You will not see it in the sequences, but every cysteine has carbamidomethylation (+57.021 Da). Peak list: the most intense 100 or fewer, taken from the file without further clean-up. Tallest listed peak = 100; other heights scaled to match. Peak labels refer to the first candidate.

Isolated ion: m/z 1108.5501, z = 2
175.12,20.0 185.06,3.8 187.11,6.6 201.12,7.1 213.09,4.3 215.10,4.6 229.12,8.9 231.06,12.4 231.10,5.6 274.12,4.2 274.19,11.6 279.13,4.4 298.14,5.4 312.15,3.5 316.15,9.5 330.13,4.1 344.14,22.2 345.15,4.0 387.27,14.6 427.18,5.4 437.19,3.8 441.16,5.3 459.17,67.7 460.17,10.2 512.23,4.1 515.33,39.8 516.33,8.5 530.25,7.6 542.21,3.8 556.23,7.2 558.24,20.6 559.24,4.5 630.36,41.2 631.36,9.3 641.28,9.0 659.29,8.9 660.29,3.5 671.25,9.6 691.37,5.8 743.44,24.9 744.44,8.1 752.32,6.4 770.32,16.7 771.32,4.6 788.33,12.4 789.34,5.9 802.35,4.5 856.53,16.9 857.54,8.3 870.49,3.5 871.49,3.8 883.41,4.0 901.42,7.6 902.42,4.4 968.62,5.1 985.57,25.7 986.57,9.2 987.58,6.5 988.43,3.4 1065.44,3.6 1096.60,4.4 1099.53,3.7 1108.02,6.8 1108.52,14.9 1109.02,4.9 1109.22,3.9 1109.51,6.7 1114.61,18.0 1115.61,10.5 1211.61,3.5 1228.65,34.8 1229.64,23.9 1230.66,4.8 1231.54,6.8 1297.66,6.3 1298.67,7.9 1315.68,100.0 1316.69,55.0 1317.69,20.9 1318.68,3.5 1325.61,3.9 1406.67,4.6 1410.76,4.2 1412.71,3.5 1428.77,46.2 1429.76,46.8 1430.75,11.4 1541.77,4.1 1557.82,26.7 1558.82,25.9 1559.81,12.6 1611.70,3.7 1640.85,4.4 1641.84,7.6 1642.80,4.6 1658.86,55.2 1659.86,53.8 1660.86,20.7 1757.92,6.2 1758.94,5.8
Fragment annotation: 175.12 y1, 274.19 y2, 387.27 y3, 515.33 y4, 630.36 y5, 743.44 y6, 856.53 y7, 985.57 y8, 1114.61 y9, 1228.65 y10, 1315.68 y11, 1428.77 y12, 1557.82 y13, 1658.86 y14, 1757.92 y15, 231.06 b2, 344.14 b3, 459.17 b4, 558.24 b5, 659.29 b6, 788.33 b7, 901.42 b8, 1231.54 b11, 1096.60 y9-H2O, 1297.66 y11-H2O, 1298.67 y11-NH3, 1410.76 y12-H2O, 1640.85 y14-H2O, 1641.84 y14-NH3, 441.16 b4-H2O, 641.28 b6-H2O, 770.32 b7-H2O, 883.41 b8-H2O, 316.15 a3, 530.25 a5, 187.11 DV-CO internal, 201.12 VT internal, 213.09 TE-H2O internal, 215.10 DV internal, 229.12 DL internal, 231.10 TE internal, 345.15 b3 13C, 460.17 b4 13C, 516.33 y4 13C, 559.24 b5 13C, 631.36 y5 13C, 660.29 b6 13C, 744.44 y6 13C, 771.32 b7-H2O 13C, 789.34 b7 13C, 857.54 y7 13C, 902.42 b8 13C, 986.57 y8 13C, 987.58 y8 13C2, 1115.61 y9 13C, 1316.69 y11 13C, 1317.69 y11 13C2, 1429.76 y12 13C, 1558.82 y13 13C, 1659.86 y14 13C, 1660.86 y14 13C2
Candidate: DDLDVTELSNEELLDQLVR (very strong)
Calculated mass: 2215.0856 Da
Error: +0.0 ppm
Protein match: Lamina-associated polypeptide 2, isoforms alpha/zeta (Tmpo, Q61033)
Residues: 107-125
Measured neutral mass: 2215.086 Da
Residues the ladder does not order: none

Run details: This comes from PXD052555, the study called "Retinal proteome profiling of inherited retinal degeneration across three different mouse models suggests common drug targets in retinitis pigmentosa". The origin of the sample is Mus musculus. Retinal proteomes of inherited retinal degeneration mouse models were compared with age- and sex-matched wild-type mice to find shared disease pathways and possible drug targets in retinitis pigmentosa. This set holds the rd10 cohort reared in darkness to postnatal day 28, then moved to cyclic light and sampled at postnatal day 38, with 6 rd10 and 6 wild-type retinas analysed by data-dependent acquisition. Conditions of this sample: material: retina; genotype: Pde6b rd10 homozygous; health: retinitis pigmentosa model; time: postnatal day 38; setting: dark rearing to postnatal day 28, then cyclic light rearing for 9 days; sex: male. Proteins were proteolysed with trypsin. MS2 spectra: HCD, acquired on Q Exactive.